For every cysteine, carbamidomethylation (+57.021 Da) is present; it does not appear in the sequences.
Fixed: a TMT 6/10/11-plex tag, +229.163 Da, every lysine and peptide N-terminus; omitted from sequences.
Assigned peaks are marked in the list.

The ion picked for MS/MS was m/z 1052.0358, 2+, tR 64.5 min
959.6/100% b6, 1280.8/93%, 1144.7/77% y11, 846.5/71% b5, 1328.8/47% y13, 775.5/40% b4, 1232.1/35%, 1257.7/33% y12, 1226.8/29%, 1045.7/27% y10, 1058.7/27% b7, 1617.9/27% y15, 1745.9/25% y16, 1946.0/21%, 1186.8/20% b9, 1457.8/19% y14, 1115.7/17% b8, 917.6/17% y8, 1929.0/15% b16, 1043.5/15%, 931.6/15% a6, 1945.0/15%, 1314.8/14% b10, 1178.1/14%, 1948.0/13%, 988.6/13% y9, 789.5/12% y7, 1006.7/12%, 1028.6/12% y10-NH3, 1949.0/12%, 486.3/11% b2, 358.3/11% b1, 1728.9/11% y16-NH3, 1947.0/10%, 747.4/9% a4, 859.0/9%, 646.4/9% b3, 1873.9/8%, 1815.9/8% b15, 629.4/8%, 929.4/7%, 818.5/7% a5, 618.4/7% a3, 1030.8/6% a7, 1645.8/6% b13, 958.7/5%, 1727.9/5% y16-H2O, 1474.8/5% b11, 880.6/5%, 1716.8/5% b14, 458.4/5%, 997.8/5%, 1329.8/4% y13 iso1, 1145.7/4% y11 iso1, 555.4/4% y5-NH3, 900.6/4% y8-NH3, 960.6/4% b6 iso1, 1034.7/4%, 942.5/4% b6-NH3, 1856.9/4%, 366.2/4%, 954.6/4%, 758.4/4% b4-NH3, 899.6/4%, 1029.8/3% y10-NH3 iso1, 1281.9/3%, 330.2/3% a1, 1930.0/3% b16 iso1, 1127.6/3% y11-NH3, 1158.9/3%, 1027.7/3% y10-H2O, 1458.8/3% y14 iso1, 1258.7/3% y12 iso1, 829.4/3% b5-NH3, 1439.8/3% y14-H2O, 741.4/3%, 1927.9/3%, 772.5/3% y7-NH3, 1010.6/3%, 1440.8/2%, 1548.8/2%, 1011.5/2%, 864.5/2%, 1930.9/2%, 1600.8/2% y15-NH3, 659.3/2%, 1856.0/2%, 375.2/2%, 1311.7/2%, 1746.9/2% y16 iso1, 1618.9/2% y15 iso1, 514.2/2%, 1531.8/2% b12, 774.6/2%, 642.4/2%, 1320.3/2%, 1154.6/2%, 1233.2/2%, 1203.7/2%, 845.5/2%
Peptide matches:
1) QQCEAIVGAQCGNAVLR (99%)
Elemental formula: C83[13C]4H148N27[15N]O28S2 | Intensity explained: 67% | Bond coverage: 16 of 16 | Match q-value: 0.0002 | Species: Homo sapiens

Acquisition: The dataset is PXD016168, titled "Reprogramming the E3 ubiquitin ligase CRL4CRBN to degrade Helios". The sample was obtained from Homo sapiens. Recorded for this sample: run type: fraction series; strain: Jurkat; material: cells; health: T-cell acute lymphoblastic leukemia cell line; time: 4 hours; tmt channels: vehicle (DMSO) x3, ALV1 1 µM, ALV2 1 µM; fraction: 23. The protease used was trypsin. Spectra from Orbitrap Fusion Lumos, fragmentation method CID. Low-resolution MS/MS; allow 0.5 m/z on fragment masses.